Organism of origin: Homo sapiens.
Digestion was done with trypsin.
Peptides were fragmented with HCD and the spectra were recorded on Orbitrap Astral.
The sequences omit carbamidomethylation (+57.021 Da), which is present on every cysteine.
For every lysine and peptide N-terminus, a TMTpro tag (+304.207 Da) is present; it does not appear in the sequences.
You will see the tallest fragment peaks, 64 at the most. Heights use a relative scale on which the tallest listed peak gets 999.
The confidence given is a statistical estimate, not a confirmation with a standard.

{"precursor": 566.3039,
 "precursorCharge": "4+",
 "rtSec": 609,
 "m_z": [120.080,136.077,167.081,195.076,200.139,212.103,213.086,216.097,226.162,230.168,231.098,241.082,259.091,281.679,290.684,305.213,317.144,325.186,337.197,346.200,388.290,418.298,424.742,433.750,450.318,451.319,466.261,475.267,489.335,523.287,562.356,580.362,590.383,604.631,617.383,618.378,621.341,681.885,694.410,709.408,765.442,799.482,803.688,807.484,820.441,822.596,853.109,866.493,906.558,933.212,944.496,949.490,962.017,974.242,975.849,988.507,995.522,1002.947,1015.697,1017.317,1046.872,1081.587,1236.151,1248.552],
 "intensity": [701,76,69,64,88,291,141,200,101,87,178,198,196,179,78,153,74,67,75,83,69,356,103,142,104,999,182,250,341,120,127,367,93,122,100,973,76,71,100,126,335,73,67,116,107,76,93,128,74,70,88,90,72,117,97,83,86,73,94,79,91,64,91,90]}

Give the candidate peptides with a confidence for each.
IAEFTTNLTEEEEK 99%

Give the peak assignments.
120.080 (Imm-F), 213.086 (internal-TE-H2O), 216.097 (internal-TN), 226.162 (y1^2+), 231.098 (internal-TE), 241.082 (internal-EE-H2O), 259.091 (internal-EE), 281.679 (y2-H2O^2+), 290.684 (y2^2+), 305.213 (tag ion), 317.144 (internal-TTN), 346.200 (y3-H2O^2+), 418.298 (b1), 451.319 (y1), 489.335 (b2), 562.356 (y2-H2O), 580.362 (y2), 590.383 (a3), 618.378 (b3), 709.408 (y3), 765.442 (b4), 820.441 (y4-H2O), 866.493 (b5), 1081.587 (b7)

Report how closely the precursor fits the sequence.
Against the calculated m/z of 566.3054, the error is -2.6 ppm.